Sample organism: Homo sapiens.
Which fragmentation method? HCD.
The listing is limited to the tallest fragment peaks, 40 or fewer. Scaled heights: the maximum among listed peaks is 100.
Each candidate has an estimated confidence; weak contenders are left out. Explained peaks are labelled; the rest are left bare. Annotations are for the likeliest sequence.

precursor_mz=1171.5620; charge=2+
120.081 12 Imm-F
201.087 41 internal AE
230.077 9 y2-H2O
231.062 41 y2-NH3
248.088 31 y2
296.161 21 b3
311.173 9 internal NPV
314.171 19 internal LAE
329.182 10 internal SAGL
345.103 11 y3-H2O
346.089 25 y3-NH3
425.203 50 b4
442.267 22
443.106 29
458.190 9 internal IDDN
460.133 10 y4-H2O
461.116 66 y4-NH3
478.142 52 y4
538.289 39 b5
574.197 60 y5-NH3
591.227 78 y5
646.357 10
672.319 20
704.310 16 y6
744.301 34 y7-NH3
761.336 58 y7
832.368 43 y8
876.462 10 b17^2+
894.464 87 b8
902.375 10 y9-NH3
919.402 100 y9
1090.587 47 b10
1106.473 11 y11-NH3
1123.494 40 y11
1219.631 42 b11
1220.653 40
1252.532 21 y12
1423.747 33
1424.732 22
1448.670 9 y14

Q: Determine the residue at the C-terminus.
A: The residue is aspartate (D).

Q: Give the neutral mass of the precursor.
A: 2341.109 Da, calculated as (m/z − 1.00728) × 2.

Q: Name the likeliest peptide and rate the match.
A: [Gln->pyro-Glu]-QLAELNKNPVEGFSAGLIDDND (confident, 99%)

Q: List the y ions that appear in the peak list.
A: y2, y4, y5, y6, y7, y8, y9, y11, y12 and y14.